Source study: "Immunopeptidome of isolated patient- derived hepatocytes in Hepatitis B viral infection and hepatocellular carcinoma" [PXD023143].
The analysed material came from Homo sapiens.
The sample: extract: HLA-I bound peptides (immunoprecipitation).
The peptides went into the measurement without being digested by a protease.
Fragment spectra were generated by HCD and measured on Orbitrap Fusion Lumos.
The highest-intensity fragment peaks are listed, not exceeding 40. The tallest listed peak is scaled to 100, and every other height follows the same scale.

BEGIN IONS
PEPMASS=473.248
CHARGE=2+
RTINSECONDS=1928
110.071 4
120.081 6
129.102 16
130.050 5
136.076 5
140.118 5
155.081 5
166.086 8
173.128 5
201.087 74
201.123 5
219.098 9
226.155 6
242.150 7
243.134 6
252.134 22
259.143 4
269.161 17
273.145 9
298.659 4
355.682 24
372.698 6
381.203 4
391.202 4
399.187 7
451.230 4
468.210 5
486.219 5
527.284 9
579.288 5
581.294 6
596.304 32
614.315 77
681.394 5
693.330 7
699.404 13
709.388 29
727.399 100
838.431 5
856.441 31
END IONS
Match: KPTEASIEA (99%)
Explained intensity: 69%
Backbone bonds with an ion: 5 of 8
Protein match: Protein SDA1 homolog (SDAD1, Q9NVU7)
Protein's organism: Homo sapiens
Neutral mass: 944.481 Da
Peak identities: 173.128 int. SI-CO | 201.087 y2-H2O | 201.123 int. SI | 219.098 y2 | 226.155 b2 | 243.134 int. IE | 298.659 b6-H2O++ | 399.187 int. PTEA | 486.219 int. PTEAS | 527.284 b5 | 596.304 b6-H2O | 614.315 b6 | 699.404 a7 | 709.388 b7-H2O | 727.399 b7 | 838.431 b8-H2O | 856.441 b8